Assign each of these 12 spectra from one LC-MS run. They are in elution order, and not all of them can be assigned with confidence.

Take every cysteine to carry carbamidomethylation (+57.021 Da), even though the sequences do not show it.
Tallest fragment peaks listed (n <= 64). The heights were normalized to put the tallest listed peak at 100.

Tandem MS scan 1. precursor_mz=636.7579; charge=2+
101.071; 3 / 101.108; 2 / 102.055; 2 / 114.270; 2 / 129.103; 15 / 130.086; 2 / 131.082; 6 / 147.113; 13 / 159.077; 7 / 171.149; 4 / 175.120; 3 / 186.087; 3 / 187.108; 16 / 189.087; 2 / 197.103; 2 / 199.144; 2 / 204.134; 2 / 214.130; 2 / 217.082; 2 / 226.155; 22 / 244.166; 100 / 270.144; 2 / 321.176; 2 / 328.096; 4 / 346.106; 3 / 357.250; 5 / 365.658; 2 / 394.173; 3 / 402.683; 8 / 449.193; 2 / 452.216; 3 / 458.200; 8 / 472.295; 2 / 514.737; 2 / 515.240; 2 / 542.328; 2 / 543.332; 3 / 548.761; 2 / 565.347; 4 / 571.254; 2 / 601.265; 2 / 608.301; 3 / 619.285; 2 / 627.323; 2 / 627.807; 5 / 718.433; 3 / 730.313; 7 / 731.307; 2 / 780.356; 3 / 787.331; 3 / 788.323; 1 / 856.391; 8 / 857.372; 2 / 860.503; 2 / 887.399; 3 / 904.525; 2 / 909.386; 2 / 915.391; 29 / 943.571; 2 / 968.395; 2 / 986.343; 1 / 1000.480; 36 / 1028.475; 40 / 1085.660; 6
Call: ESM(ox)EGDGVTM(ox)GK
Match confidence: 0.90
Molecular formula: C48H81N13O23S2
Calculated monoisotopic mass: 1271.5010 Da
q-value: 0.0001
Protein match: 2-hydroxy-3-oxopropionate reductase (Esi_0002_0012, D7FPW3)
Location: 152-163
Taxon: Ectocarpus siliculosus
Residues whose order the peaks leave open: E1-S2, M3-E4, G5-D6, G7-V8, T9-M10
Peak identities: 187.108: y2-NH3, 129.103: y1-H2O, 147.113: y1, 780.356: y8, 346.106: b3-H2O, 452.216: y4, 608.301: y6, 101.108: K immonium, 189.087: a2, 130.086: y1-NH3, 204.134: y2, 102.055: a1, 217.082: b2
Further peaks fit a co-eluting peptide: GREGGGSEGQIPK (2+), giving 214.130: b2, 244.166: y2, 357.250: y3, 542.328: y5, 601.265: b7, 730.313: b8, 787.331: b9, 915.391: b10, 1028.475: b11

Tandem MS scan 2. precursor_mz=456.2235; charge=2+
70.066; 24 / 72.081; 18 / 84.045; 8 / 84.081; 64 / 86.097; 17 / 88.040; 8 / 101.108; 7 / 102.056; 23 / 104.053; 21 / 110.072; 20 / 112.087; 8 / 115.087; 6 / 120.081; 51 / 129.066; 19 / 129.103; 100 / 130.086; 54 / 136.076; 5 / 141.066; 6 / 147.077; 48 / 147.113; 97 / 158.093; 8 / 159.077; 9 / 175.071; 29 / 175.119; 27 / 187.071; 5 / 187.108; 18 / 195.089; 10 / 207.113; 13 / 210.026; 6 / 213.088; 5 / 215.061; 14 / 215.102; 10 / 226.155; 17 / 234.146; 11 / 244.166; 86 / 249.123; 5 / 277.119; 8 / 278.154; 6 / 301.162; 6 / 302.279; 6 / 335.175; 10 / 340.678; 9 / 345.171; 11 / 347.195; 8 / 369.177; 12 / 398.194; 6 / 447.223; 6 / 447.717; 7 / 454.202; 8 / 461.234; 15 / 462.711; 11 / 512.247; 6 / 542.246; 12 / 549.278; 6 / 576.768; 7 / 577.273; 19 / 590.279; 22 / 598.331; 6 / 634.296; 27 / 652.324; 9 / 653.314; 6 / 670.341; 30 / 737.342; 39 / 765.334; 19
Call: SGRFEGMK
Match confidence: 0.98
Molecular formula: C38H62N12O12S
Calculated monoisotopic mass: 910.4331 Da
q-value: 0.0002
Protein match: Phosphoadenylyl-sulfate reductase (Thioredoxin) (Esi_0274_0029, D7FUM6)
Location: 291-298
Taxon: Ectocarpus siliculosus
Residues whose order the peaks leave open: S1-R3, F4-E5
Peak identities: 129.103: y1-H2O, 147.113: y1, 84.081: K-NH3 immonium, 130.086: y1-NH3, 120.081: F immonium, 634.296: b6, 102.056: E immonium, 104.053: M immonium, 765.334: b7, 577.273: b5, 335.175: y3, 84.045: E-H2O immonium, 112.087: R-NH3 immonium, 101.108: K immonium, 447.223: parent-H2O++, 278.154: y2, 301.162: b3, 549.278: a5
Further peaks fit a co-eluting peptide: SSFENAEK (2+), giving 175.071: b2, 347.195: y3, 461.234: y4, 590.279: y5, 737.342: y6

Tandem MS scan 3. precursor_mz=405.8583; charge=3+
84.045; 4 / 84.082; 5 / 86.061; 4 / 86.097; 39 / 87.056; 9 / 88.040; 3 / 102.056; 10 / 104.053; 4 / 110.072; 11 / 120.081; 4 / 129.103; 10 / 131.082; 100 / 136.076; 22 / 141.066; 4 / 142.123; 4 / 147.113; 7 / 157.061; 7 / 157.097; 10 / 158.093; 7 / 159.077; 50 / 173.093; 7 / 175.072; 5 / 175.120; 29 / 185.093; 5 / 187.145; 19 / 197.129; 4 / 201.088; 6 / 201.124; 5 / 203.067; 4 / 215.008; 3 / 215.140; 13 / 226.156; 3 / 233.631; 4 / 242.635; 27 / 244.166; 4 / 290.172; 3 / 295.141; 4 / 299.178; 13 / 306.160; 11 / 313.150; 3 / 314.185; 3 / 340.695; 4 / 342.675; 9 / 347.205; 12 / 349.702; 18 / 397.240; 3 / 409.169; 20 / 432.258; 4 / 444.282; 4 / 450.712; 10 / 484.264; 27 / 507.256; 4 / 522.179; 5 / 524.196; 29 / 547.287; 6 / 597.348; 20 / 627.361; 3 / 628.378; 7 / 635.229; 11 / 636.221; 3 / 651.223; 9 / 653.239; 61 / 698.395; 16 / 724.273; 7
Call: SDISEHDSVAR
Match confidence: 0.99
Molecular formula: C48H78N16O21
Calculated monoisotopic mass: 1214.5527 Da
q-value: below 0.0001
Protein match: Mercuric reductase (Esi_0006_0185, D8LQL6)
Location: 179-189
Taxon: Ectocarpus siliculosus
Residues whose order the peaks leave open: S1-D2, S4-E5, S8-A10
Peak identities: 86.097: L/I immonium, 175.120: y1, 110.072: H immonium, 450.712: y8++, 102.056: E immonium, 342.675: y6++, 158.093: y1-NH3, 547.287: y5, 175.072: a2, 84.045: E-H2O immonium, 432.258: y4, 507.256: y9++, 203.067: b2, 88.040: D immonium

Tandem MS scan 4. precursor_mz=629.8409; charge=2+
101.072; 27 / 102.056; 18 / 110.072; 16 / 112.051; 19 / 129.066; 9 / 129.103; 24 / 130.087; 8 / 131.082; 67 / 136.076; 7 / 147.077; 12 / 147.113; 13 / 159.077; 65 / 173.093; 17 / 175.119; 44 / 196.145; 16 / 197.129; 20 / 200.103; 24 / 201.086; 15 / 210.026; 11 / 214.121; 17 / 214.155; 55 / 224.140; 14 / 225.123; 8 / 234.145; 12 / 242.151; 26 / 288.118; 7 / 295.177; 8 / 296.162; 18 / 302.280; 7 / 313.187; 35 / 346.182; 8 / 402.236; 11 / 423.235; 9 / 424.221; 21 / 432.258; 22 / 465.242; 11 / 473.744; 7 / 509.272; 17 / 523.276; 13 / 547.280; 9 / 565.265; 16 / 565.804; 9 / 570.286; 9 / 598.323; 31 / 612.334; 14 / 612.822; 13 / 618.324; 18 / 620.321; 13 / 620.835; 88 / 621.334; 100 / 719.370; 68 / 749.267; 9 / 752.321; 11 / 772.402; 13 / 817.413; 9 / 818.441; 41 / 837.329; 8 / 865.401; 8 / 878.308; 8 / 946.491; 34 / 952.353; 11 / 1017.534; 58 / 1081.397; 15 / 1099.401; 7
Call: QLAQVTADKER
Match confidence: 0.99
Molecular formula: C52H91N17O19
Calculated monoisotopic mass: 1257.6677 Da
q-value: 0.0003
Protein match: Coiled-coil domain 6-like protein (Esi_0143_0045, D7FKD2)
Location: 168-178
Taxon: Ectocarpus siliculosus
Residues whose order the peaks leave open: Q1-L2, K9-E10
Peak identities: 621.334: parent-NH3++, 620.835: parent-H2O++, 719.370: y6, 1017.534: y9, 214.155: a2, 175.119: y1, 818.441: y7, 313.187: b3, 946.491: y8, 101.072: a1, 242.151: b2, 200.103: int(AQ), 432.258: y3, 424.221: b4-NH3, 296.162: b3-NH3, 618.324: y5, 102.056: E immonium, 509.272: y9++, 173.093: int(TA), 224.140: b2-H2O, 465.242: y8-NH3++, 547.280: y4, 423.235: b4-H2O, 295.177: b3-H2O, 225.123: b2-NH3, 288.118: int(TAD)

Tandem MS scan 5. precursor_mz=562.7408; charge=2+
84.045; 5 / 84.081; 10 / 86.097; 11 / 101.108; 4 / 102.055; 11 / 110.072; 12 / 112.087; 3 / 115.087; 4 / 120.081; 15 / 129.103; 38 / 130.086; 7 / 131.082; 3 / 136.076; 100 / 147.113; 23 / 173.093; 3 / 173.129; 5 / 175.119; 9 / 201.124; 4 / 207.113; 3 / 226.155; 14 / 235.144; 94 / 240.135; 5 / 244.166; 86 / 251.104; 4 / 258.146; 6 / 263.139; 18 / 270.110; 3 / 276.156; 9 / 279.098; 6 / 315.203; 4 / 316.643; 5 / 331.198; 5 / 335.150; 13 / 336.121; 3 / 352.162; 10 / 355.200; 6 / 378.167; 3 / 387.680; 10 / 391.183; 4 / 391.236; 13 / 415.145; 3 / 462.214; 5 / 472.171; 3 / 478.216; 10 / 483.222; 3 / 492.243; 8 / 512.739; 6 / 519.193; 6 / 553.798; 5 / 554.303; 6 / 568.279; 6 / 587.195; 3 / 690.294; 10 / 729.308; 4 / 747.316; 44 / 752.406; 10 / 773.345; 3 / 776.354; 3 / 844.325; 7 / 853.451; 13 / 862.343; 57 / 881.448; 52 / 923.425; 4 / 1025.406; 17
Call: VYDGPDSDEK
Match confidence: 0.99
Molecular formula: C47H69N11O21
Calculated monoisotopic mass: 1123.4669 Da
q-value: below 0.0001
Protein match: Uncharacterized protein (Esi_0341_0017, D7FYC5)
Location: 74-83
Taxon: Ectocarpus siliculosus
Residues whose order the peaks leave open: P5-D6
Peak identities: 136.076: Y immonium, 235.144: a2, 862.343: y8, 747.316: y7, 129.103: y1-H2O, 147.113: y1, 263.139: b2, 1025.406: y9, 102.055: E immonium, 478.216: y4, 690.294: y6, 84.081: K-NH3 immonium, 276.156: y2, 844.325: y8-H2O, 130.086: y1-NH3, 258.146: y2-H2O, 279.098: int(YD), 84.045: E-H2O immonium, 391.183: y3, 101.108: K immonium, 251.104: int(YD-CO), 729.308: y7-H2O, 378.167: b3, 270.110: int(DGP), 415.145: int(PDSD), 336.121: int(YDG)

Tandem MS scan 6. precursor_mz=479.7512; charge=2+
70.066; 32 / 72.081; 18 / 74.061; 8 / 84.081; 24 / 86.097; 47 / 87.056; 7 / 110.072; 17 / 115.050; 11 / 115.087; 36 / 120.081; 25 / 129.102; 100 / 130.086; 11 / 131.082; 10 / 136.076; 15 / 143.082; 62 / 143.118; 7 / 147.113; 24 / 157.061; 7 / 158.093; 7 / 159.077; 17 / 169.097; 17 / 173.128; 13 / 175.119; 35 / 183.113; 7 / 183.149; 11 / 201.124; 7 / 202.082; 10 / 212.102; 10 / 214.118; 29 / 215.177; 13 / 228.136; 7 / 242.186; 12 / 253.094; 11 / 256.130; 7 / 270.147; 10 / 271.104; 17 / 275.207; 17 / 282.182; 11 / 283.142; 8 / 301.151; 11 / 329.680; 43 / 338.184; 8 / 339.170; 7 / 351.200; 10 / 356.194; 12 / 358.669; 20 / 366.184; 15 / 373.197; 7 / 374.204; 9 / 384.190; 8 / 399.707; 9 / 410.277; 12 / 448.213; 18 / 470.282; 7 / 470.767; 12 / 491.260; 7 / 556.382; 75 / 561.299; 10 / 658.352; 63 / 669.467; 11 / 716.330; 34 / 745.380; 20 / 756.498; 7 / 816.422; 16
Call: AAASPLSGER
Match confidence: 0.99
Molecular formula: C39H67N13O15
Calculated monoisotopic mass: 957.4880 Da
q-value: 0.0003
Protein match: WW domain-containing protein (Esi_0028_0024, D8LJY1)
Location: 252-261
Taxon: Ectocarpus siliculosus
Residues whose order the peaks leave open: S7-E9
Peak identities: 658.352: y6, 143.082: b2, 86.097: L/I immonium, 329.680: y6++, 115.087: a2, 175.119: y1, 70.066: P immonium, 214.118: b3, 745.380: y7, 448.213: y4, 816.422: y8, 301.151: b4, 561.299: y5, 399.707: y8-H2O++, 283.142: b4-H2O, 158.093: y1-NH3, 373.197: y7++, 256.130: int(ASP)
Further peaks fit a co-eluting peptide: GGSSLPALKK (2+), giving 115.050: b2, 147.113: y1, 202.082: b3, 275.207: y2, 556.382: y5, 669.467: y6, 756.498: y7

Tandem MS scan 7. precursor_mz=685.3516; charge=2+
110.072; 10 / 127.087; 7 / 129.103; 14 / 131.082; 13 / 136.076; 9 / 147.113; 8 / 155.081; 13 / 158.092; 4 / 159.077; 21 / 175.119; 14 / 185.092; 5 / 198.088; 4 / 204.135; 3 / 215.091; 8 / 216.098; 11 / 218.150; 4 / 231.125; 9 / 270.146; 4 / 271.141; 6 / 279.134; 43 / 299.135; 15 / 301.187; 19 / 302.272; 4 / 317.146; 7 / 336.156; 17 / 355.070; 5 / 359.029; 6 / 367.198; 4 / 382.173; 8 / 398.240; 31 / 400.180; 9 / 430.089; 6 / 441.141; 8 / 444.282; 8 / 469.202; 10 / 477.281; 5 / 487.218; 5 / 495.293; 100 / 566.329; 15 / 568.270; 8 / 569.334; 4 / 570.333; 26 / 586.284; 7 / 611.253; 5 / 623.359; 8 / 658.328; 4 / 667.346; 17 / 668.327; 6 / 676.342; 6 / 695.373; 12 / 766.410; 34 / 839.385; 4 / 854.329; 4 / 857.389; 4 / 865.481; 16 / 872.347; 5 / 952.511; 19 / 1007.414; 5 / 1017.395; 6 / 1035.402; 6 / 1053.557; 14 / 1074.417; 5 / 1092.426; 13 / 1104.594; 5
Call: TGGTTSVAEAPPPGK
Match confidence: 0.99
Molecular formula: C58H96N16O22
Calculated monoisotopic mass: 1368.6885 Da
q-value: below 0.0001
Protein match: Soluble NSF Attachment Protein (SNAP) Receptor (SNARE) (SNR14, D8LE18)
Location: 169-183
Taxon: Ectocarpus siliculosus
Residues whose order the peaks leave open: T1-G2
Peak identities: 495.293: y5, 766.410: y8, 398.240: y4, 159.077: b2, 301.187: y3, 952.511: y10, 865.481: y9, 566.329: y6, 299.135: b4-H2O, 129.103: y1-H2O, 1053.557: y11, 131.082: a2, 155.081: int(PG), 695.373: y7, 216.098: b3, 400.180: b5-H2O, 147.113: y1, 127.087: int(PG-CO), 317.146: b4, 586.284: b7-H2O, 676.342: parent-H2O++, 487.218: b6-H2O, 198.088: b3-H2O, 204.135: y2

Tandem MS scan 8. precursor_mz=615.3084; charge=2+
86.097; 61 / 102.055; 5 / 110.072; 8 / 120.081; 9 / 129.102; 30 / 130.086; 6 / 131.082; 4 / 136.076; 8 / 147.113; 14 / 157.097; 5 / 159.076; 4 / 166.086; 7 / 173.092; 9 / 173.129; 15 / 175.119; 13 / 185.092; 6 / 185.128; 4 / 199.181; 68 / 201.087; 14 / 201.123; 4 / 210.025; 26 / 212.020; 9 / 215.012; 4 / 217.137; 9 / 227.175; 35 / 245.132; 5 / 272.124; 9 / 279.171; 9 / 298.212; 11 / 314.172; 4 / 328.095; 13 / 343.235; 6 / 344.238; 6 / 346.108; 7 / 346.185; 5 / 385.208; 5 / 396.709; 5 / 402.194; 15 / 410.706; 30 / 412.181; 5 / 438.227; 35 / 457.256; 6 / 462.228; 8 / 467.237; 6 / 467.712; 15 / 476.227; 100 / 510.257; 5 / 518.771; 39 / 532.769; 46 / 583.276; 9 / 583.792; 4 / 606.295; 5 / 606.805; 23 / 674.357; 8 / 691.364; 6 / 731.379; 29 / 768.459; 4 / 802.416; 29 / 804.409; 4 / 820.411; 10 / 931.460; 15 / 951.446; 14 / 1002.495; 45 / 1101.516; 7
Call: KGDRPHEMIF
Match confidence: 0.99
Molecular formula: C54H84N16O15S
Calculated monoisotopic mass: 1228.6023 Da
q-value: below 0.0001
Protein match: 60S ribosomal protein L6 (Esi_0055_0025, D7G468)
Location: 170-179
Taxon: Ectocarpus siliculosus
Residues whose order the peaks leave open: G2-R4, P5-H6
Peak identities: 476.227: b8++, 86.097: L/I immonium, 532.769: b9++, 410.706: b7++, 402.194: b7-NH3++, 467.712: b8-NH3++, 951.446: b8, 820.411: b7, 120.081: F immonium, 279.171: y2, 110.072: H immonium, 1101.516: y9, 166.086: y1, 457.256: b4, 691.364: b6, 346.185: b6++, 102.055: E immonium

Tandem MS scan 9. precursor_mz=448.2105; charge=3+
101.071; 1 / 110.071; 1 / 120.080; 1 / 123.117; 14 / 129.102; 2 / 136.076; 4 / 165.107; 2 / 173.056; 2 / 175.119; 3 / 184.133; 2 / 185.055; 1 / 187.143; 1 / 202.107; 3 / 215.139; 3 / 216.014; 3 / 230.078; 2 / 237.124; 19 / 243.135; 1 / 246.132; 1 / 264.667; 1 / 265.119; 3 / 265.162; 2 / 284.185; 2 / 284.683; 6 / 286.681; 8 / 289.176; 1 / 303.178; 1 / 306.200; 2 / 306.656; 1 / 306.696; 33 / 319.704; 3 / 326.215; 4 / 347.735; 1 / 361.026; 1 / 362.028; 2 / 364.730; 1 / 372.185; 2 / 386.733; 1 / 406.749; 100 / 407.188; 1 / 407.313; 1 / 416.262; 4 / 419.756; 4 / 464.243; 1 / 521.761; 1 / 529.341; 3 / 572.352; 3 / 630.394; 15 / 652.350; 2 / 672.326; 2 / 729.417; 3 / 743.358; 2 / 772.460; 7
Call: DGGADALASHMAAR
Match confidence: 0.90
Molecular formula: C53H87N19O20S
Calculated monoisotopic mass: 1341.6095 Da
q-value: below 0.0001
Protein match: High mobility group protein (HMG, D8LKV0)
Location: 209-222
Taxon: Ectocarpus siliculosus
Residues whose order the peaks leave open: D1-G2, A6-L7, S9-A13
Peak identities: 175.119: y1, 230.078: b3, 743.358: y7, 173.056: b2, 672.326: y6, 372.185: y7++, 521.761: y10++, 464.243: y9++, 110.071: H immonium

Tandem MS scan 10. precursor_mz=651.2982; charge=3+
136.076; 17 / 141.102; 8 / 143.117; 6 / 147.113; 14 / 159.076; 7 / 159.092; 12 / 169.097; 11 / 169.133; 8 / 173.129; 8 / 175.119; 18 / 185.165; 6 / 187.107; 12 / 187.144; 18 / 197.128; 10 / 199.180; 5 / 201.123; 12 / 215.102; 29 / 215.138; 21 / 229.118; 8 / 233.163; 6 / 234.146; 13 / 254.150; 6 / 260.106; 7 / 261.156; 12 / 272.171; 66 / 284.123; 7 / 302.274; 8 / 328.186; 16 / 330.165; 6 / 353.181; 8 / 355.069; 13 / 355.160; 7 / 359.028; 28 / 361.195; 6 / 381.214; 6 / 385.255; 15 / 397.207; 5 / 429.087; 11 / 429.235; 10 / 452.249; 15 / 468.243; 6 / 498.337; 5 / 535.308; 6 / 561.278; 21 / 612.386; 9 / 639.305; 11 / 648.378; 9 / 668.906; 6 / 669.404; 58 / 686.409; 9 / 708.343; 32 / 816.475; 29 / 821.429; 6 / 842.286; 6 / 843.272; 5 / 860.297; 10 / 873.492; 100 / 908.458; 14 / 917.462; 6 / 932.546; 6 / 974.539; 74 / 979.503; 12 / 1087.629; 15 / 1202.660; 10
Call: NGEGESDGGGIASLFGGWGGK
Match confidence: 0.90
Molecular formula: C83H122N24O31
Calculated monoisotopic mass: 1950.8708 Da
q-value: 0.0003
Protein match: ZNF598/HEL2 PAH domain-containing protein (Esi_0638_0005, D7G5E7)
Location: 871-891
Taxon: Ectocarpus siliculosus
Residues whose order the peaks leave open: N1-G10, G16-W18
Peak identities: 708.343: y7, 561.278: y6, 908.458: y9, 147.113: y1, 159.092: W immonium, 979.503: y10, 187.107: y2-NH3, 261.156: y3, 860.297: b10, 821.429: y8, 842.286: b10-H2O, 843.272: b10-NH3
Further peaks fit a co-eluting peptide: VDLTGFGNLIPR (2+), giving 175.119: y1, 215.102: b2, 272.171: y2, 328.186: b3, 385.255: y3, 429.235: b4, 498.337: y4, 612.386: y5, 669.404: y6, 816.475: y7, 873.492: y8, 974.539: y9, 1087.629: y10

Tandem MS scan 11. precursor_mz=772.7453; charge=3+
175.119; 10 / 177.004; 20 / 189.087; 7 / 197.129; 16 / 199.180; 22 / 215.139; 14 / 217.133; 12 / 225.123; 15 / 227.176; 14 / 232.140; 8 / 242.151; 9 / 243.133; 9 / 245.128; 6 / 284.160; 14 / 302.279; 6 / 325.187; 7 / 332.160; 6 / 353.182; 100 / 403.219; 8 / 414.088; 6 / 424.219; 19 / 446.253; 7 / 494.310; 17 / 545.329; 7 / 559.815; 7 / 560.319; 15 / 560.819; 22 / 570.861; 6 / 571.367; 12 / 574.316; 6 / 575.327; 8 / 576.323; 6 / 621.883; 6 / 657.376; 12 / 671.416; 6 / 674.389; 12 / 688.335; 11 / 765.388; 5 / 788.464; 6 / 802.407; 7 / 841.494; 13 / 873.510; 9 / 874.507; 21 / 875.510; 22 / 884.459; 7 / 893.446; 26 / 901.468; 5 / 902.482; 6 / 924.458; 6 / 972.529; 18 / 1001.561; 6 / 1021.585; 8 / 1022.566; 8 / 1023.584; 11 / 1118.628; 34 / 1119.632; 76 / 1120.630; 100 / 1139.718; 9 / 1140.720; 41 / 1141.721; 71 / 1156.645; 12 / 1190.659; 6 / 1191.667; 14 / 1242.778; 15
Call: LEITNEALVAAANLGAQYIADR
Match confidence: 0.60
Alternative assignments: none of these, 0.40
Peak identities: 893.446: y8, 225.123: b2-H2O, 215.139: a2, 175.119: y1, 243.133: b2, 765.388: y6

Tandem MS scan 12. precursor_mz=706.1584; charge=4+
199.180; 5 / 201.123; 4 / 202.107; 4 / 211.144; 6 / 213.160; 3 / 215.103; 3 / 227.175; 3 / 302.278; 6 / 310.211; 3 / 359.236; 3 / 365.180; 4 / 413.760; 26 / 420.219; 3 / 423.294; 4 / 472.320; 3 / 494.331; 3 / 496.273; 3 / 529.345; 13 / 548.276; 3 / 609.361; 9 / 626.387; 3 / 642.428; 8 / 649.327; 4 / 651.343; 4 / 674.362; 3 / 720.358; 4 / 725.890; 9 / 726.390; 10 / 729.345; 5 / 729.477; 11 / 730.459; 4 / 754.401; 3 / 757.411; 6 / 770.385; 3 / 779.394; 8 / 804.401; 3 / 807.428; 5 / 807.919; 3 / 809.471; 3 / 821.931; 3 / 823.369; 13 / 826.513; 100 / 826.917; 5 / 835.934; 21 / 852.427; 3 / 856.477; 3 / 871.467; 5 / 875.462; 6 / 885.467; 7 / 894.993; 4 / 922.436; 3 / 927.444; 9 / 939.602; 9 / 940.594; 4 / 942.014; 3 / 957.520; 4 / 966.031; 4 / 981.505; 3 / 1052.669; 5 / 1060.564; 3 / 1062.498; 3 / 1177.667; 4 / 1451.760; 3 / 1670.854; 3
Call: IPLVADPTKEISADYGVLIPSLGIALR
Match confidence: 0.99
Molecular formula: C130H217N31O38
Calculated monoisotopic mass: 2820.6001 Da
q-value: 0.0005
Protein match: thioredoxin-dependent peroxiredoxin (PRX2, D7G6K3)
Location: 169-195
Taxon: Ectocarpus siliculosus
Residues whose order the peaks leave open: I1-P2, L3-V4, P7-I11, S12-D14, P20-S21, A25-R27
Peak identities: 826.513: y8, 413.760: y8++, 835.934: b16++, 529.345: y5, 726.390: b14++ 13C, 939.602: y9, 725.890: b14++, 609.361: b6, 642.428: y6, 885.467: b17++, 211.144: b2, 826.917: b16-H2O++, 199.180: int(LI-CO), 807.428: b15++, 1052.669: y10, 201.123: int(IS), 1177.667: b11, 423.294: b4, 494.331: b5, 1670.854: b16, 227.175: int(LI), 310.211: int(PLV), 496.273: int(PLVAD), 359.236: y3, 472.320: y4, 213.160: int(LV), 942.014: b18++

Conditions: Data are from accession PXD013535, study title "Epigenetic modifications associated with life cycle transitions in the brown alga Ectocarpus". Taxon: Ectocarpus siliculosus. Experimental condition: strain: Ec32; material: histones from isolated nuclei; extract: acid-extracted histones, SDS-PAGE gel band, protease digest. Enzymatic digestion was performed using trypsin. The measurements used Q Exactive HF-X as the mass spectrometer and HCD for fragmentation.